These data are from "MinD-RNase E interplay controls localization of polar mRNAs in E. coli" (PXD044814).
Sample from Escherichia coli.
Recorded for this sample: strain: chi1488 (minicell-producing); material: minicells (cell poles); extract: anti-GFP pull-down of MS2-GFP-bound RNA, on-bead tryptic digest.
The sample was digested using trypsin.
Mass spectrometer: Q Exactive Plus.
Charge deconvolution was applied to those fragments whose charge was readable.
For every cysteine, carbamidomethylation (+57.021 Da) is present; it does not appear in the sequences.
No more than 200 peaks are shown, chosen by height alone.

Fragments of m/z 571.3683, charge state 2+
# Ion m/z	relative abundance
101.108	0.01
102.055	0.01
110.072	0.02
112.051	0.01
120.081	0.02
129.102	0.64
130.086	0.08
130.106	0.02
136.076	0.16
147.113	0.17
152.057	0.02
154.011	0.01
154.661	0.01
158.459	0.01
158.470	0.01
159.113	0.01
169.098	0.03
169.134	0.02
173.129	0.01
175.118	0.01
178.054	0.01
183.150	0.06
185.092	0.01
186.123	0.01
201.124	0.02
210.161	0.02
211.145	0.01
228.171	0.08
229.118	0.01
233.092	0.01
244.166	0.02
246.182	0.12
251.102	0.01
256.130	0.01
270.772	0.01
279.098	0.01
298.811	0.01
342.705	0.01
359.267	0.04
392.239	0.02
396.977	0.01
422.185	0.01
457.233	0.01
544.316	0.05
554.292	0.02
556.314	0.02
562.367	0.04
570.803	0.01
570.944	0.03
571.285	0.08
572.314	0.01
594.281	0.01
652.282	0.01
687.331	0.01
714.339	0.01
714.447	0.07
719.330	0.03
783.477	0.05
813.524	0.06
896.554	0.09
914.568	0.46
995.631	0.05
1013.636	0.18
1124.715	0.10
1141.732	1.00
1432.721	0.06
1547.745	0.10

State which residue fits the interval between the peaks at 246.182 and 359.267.
Observed 113.085, residue mass 113.084, matched to leucine or isoleucine (L/I).

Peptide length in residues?
It contains 10 residues.

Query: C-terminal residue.
Lysine (K).

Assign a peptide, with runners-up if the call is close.
KVTVQQVLVK, 99%

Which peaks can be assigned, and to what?
parent	1141.732
y1-H2O	129.102
y8	914.568
y9	1013.636
y1	147.113
y2	246.182
b8	896.554
y1-NH3	130.086
b2	228.171
y6	714.447
y7	813.524
b9	995.631
b7	783.477
y3	359.267
parent-H2O^2	562.367
y1-H2O isotope	130.106
b7^2	392.239
b2-H2O	210.161
b2-NH3	211.145
a1	101.108
b6^2	342.705

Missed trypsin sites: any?
1, C-terminal to K1.

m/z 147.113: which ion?
The ion at m/z 147.113 is y1, corresponding to the last residue (K), charge 1+.

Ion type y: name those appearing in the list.
y1, y2, y3, y6, y7, y8 and y9.

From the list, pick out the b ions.
b2, b6, b7, b8 and b9.